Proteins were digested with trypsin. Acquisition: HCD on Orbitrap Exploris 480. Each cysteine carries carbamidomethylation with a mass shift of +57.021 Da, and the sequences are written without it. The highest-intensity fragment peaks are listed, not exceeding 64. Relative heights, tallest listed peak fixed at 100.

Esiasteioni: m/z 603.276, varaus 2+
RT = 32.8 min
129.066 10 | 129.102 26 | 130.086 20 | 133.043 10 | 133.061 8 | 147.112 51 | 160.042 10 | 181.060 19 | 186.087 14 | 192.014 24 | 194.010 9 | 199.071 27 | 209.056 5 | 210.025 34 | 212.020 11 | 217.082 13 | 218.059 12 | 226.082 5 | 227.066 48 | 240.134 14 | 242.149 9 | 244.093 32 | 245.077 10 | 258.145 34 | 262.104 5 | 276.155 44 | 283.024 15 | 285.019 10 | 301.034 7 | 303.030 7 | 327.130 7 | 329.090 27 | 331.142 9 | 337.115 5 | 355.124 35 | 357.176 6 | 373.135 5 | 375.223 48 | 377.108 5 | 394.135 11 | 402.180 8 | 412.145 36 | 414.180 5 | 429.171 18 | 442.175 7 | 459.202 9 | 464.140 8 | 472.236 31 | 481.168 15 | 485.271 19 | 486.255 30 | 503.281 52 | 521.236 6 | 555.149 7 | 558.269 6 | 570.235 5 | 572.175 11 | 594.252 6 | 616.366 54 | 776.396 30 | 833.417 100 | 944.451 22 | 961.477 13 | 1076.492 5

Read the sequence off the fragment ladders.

The precursor ion (m/z 603.276, charge 2+) has a neutral mass of 1204.537 Da.

Beginning at water plus a proton (19.018), read the y ions from the C-terminus:
y1 147.112: +128.094 = K
y2 276.155: +129.043 = E
y3 375.223: +99.068 = V
y4 503.281: +128.058 = Q
y5 616.366: +113.085 = L/I
y6 776.396: +160.030 = C(+57.02)
y7 833.417: +57.021 = G
y8 961.477: +128.060 = Q
y9 1076.492: +115.015 = D
The whole peptide (MH+) lies 129.05 above the last y ion, matching E

b ions read from the N-terminal end; the starting point is a proton (1.007):
b2 245.077: +244.070 = perhaps D + E, or M(+15.99) + P (order unknown)
b3 373.135: +128.058 = Q

The peptide that matches is EDQGCIQVEK, with a calculated mass of 1204.539 Da. The steps do not tell L from I, so the letters chosen there are not shown by the ladders.

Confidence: secure, 99%
Fragment ions:
129.102	y1-H2O
130.086	y1-NH3
133.043	C(cam) immonium
147.112	y1
186.087	QG internal
217.082	a2
218.059	GC internal
227.066	b2-H2O
242.149	IQ internal
244.093	DQ internal
245.077	b2
258.145	y2-H2O
276.155	y2
331.142	GCI internal
355.124	b3-H2O
357.176	QVE internal
373.135	b3
375.223	y3
402.180	CIQ internal
412.145	b4-H2O
459.202	QGCI internal
472.236	y8-H2O²⁺
485.271	y4-H2O
486.255	y4-NH3
503.281	y4
572.175	b5-H2O
616.366	y5
776.396	y6
833.417	y7
944.451	y8-NH3
961.477	y8
1076.492	y9